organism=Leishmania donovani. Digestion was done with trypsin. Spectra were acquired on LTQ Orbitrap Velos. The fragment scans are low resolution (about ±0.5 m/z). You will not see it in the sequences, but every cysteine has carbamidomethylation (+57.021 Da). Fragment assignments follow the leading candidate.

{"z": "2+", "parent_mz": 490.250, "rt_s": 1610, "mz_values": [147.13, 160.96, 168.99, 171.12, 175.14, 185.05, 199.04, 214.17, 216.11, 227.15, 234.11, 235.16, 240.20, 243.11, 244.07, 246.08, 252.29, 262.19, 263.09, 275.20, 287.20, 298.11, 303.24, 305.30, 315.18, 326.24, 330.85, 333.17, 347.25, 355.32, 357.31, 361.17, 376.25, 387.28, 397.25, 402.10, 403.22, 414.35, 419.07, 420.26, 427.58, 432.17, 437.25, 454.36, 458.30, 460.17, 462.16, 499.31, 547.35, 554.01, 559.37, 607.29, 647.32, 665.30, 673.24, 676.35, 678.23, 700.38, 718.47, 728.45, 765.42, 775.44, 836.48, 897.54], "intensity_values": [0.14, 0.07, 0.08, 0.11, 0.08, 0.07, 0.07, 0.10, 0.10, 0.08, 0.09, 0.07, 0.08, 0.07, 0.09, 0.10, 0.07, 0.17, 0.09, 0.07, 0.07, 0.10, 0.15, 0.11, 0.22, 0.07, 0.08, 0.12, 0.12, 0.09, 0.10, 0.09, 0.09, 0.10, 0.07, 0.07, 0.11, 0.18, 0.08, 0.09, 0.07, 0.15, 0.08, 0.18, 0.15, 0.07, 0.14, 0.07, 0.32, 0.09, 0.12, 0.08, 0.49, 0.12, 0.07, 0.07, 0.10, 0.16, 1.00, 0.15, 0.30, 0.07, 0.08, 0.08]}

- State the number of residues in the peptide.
  The peptide is 10 residues long.

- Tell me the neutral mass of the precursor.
  Evaluating 2 × (m/z − 1.00728) gives 978.485 Da.

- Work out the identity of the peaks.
  147.13: y1 +K; 305.30: y3 +SA; 376.25: y4 +A; 647.32: y7 +GTL; 718.47: y8 +A; 262.19: b2 +CT; 333.17: b3 +A; 287.20: y3-H2O; 244.07: b2-H2O; 315.18: b3-H2O; 234.11: a2

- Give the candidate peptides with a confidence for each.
  CTAGTLASAK (confidence 0.95)